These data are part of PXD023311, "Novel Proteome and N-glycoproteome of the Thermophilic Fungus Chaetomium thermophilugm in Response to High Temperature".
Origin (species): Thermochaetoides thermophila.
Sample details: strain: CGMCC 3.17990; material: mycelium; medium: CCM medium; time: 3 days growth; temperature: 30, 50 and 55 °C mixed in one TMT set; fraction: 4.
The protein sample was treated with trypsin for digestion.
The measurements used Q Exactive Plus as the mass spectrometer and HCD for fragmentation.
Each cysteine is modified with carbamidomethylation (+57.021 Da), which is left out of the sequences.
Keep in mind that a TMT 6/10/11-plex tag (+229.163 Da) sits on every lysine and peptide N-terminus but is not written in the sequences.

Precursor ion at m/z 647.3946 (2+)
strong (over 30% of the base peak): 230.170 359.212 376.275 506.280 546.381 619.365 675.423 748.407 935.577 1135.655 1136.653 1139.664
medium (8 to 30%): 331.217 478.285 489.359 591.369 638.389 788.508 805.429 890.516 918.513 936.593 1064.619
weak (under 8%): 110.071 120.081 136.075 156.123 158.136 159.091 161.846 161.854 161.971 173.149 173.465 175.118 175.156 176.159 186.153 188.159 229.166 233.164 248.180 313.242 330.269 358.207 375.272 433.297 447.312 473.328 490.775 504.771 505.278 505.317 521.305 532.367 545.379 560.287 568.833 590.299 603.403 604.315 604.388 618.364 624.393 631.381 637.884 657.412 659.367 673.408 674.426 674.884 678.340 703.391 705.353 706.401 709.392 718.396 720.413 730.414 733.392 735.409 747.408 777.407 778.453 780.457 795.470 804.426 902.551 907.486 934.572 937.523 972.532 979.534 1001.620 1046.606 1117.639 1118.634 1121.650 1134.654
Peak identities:
* 376.275 = y1 +K
* 489.359 = y2 +L
* 546.381 = y3 +G
* 675.423 = y4 +E
* 788.508 = y5 +L
* 935.577 = y6 +F
* 359.212 = b1 +E
* 506.280 = b2 +F
* 619.365 = b3 +L
* 748.407 = b4 +E
* 805.429 = b5 +G
* 918.513 = b6 +L
* 657.412 = y4-H2O
* 331.217 = a1
* 478.285 = a2
* 591.369 = a3
* 720.413 = a4
* 890.516 = a6
* 638.389 = parent-H2O++
* 120.081 = imm. F
* 230.170 = cleaved tag
Likeliest peptide: EFLEGLK (confidence 0.99)
Elemental formula: C55[13C]8H102N10[15N]2O16
Calculated monoisotopic mass: 1292.7746 Da
Error: +0.0 ppm
Intensity explained: 59%
Organism: Chaetomium thermophilum
Order taken from the database: none